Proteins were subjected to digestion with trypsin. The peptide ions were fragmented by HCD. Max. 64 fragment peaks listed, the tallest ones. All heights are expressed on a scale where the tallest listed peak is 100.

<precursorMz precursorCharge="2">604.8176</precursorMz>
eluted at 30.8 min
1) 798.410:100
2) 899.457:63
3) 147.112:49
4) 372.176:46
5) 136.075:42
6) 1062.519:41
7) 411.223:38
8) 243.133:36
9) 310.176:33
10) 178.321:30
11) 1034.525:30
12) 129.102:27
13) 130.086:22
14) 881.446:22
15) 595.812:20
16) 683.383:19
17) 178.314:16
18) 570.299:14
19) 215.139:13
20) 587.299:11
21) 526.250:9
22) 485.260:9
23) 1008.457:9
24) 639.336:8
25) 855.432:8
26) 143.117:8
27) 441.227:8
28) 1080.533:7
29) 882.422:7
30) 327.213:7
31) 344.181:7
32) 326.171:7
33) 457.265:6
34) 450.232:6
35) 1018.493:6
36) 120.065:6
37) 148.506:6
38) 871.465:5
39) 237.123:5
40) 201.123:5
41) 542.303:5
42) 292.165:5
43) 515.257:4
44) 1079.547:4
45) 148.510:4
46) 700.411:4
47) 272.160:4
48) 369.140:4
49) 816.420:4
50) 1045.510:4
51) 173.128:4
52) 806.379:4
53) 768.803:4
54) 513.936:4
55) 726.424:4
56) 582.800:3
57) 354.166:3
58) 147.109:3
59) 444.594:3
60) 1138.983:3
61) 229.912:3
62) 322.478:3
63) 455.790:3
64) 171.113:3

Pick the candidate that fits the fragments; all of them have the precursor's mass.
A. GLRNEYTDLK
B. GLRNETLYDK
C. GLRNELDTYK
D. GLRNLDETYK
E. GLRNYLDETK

Choose C, GLRNELDTYK.

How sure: firm
Labelled peaks:
ion	m/z
y1 +K	147.11
y2 +Y	310.18
y3 +T	411.22
y4 +D	526.25
y5 +L	639.34
y7 +NE	882.42
b2 +GL	171.11
b3 +R	327.21
b5 +NE	570.30
b6 +L	683.38
b7 +D	798.41
b8 +T	899.46
b8^2	450.23
b9 +Y	1062.52
y1-H2O	129.10
y1-NH3	130.09
y2-H2O	292.17
b8-H2O	881.45
b8-H2O^2	441.23
a2	143.12
a5	542.30
a8	871.47
a9	1034.53
p-H2O^2	595.81
int EL-CO	215.14
int EL	243.13
Imm-Y	136.08